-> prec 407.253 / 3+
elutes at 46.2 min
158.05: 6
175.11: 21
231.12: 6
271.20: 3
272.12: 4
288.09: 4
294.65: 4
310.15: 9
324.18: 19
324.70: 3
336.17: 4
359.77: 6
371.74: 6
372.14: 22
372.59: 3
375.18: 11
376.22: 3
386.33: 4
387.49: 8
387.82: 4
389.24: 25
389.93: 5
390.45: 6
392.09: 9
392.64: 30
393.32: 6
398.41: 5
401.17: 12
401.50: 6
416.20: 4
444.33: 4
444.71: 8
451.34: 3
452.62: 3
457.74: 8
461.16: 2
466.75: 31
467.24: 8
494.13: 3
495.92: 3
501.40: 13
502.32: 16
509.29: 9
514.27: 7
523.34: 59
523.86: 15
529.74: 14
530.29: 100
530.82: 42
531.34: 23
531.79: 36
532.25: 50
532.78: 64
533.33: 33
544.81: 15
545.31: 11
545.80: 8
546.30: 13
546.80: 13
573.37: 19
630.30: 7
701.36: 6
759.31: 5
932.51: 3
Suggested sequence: [TMTpro]-RGEALTLR, probability 99%
Bond coverage: 6 of 7; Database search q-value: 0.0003; Source protein: Regulatory protein (KY5_0473c, A0A291Q180); Position in protein: 876-883; Measured neutral mass: 1218.737 Da
Peak assignments: y1-NH3 at 158.05, y1 at 175.11, y2-NH3 at 271.20, y2 at 288.09, b3++ at 324.18, b4++ at 359.77, y3 at 389.24, b5++ at 416.20, b1 at 461.16, b6++ at 466.75, b2-NH3 at 501.40, y4 at 502.32, b7++ at 523.34, y5 at 573.37, b3-NH3 at 630.30, y7 at 759.31, b6 at 932.51

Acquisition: Species sampled: Streptomyces formicae. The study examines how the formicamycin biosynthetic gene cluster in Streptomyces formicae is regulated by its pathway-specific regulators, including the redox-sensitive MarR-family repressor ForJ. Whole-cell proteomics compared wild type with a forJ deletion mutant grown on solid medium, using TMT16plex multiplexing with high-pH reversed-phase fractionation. Recorded for this sample: material: whole-cell biomass; medium: SFM agar; time: 5 days growth. Proteolysis: trypsin. Instrument and fragmentation method: Orbitrap Eclipse, CID. Expect fragment mass errors of up to 0.5 m/z.